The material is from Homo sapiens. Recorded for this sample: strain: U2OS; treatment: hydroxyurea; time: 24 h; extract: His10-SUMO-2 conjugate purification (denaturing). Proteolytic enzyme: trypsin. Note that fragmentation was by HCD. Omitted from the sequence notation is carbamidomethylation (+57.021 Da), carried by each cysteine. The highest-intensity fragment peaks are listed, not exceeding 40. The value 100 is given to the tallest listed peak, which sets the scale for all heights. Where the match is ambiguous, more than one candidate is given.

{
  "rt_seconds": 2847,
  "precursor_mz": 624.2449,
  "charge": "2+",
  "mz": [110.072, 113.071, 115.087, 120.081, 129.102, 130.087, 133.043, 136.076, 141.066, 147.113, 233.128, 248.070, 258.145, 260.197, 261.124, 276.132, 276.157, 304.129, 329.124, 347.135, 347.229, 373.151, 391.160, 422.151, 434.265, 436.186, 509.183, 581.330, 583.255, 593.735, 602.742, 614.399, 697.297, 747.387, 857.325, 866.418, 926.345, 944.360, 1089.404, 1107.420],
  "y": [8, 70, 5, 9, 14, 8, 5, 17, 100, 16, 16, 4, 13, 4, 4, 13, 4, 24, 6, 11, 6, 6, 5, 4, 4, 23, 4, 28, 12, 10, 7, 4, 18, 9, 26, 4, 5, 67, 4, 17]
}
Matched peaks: 147.113 [y1 +K], 276.157 [y2 +E], 436.186 [y3 +C], 583.255 [y4 +F], 697.297 [y5 +N], 857.325 [y6 +C], 944.360 [y7 +S], 1107.420 [y8 +Y], 141.066 [b1 +[Carbamyl]-P], 304.129 [b2 +Y], 391.160 [b3 +S], 129.102 [y1-H2O], 130.087 [y1-NH3], 258.145 [y2-H2O], 926.345 [y7-H2O], 1089.404 [y8-H2O], 373.151 [b3-H2O], 113.071 [a1], 276.132 [a2], 248.070 [int(SC)], 422.151 [int(CNF)], 509.183 [int(SCNF)], 120.081 [Imm-F], 133.043 [Imm-C(cam)], 136.076 [Imm-Y]
Peptide call: [Carbamyl]-PYSCNFCEK [0.99]
Formula: C52H74N14O18S2 | Calculated mass: 1246.4747 Da | Precursor error: +0.4 ppm | Share of listed intensity explained: 79% | Backbone bonds with an ion: 8 of 8 | From protein: Zinc finger protein 384 (ZNF384, Q8TF68) | Location: 283-291 | Species: Homo sapiens | Observed mass: 1246.475 Da | Order not fixed by the main ion series: none